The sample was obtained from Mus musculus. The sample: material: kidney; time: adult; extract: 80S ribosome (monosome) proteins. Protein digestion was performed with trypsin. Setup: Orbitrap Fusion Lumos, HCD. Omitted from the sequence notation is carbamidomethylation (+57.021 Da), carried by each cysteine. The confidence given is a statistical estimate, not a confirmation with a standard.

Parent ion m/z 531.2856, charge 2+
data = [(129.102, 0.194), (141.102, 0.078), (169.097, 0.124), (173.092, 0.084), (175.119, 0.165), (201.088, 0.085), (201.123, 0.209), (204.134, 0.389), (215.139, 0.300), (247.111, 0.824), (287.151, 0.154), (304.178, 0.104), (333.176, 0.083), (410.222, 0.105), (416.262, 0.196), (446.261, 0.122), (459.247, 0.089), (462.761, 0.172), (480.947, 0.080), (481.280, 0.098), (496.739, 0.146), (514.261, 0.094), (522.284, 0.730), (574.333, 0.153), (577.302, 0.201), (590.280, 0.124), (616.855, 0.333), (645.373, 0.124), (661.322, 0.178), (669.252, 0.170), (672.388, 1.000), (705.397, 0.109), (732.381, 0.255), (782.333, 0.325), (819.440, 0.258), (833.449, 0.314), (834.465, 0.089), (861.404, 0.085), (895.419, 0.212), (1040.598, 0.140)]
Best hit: ELNKMLEGK, probability 99%
PTMs: none; Formula: C45H80N12O15S; Precursor mass error: -1.9 ppm; Bond coverage: 6 of 8; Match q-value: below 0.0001; Species: Mus musculus
Assigned peaks: 204.134 -> y2, 333.176 -> y3, 446.261 -> y4, 577.302 -> y5, 705.397 -> y6, 819.440 -> y7, 410.222 -> y7++, 129.102 -> y1-H2O, 215.139 -> a2, 522.284 -> precursor-H2O++